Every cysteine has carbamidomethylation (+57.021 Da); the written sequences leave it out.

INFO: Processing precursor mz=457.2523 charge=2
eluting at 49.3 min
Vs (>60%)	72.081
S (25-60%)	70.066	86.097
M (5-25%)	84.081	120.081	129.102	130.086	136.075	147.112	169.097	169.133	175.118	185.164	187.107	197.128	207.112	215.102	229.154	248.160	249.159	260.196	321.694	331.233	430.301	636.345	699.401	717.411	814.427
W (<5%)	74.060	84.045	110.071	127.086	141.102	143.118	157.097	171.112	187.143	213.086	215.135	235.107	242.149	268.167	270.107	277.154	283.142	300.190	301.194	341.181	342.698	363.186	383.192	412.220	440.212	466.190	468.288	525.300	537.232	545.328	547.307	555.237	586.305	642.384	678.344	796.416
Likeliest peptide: VDGPDVALK (prob. 99%)
Chemical formula: C40H68N10O14; Matched intensity: 58%; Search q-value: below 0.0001; Protein: Protein transport protein Sec31A (Sec31a, Q3UPL0); Protein's organism: Mus musculus; Observed mass: 912.490 Da
Assignments:
147.112	y1
260.196	y2
331.233	y3
430.301	y4
545.328	y5
642.384	y6
321.694	y6(2+)
699.401	y7
814.427	y8
215.102	b2
129.102	y1-H2O
130.086	y1-NH3
796.416	y8-H2O
466.190	b5-H2O
187.107	a2
143.118	internal VA-CO
171.112	internal VA
213.086	internal PD
270.107	internal DGP
383.192	internal PDVA
70.066	P immonium
72.081	V immonium
84.081	K-NH3 immonium
86.097	L/I immonium

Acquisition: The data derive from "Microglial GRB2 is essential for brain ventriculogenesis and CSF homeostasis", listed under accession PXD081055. This one is from Mus musculus. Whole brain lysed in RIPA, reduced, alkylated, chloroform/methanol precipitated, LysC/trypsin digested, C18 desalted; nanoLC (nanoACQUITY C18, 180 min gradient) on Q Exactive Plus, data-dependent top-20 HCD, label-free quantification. Sample conditions: material: whole brain; genotype: wild type (Grb2 fl/fl control). Protein cleavage by trypsin. Fragmentation was carried out by HCD, with Q Exactive Plus as the instrument.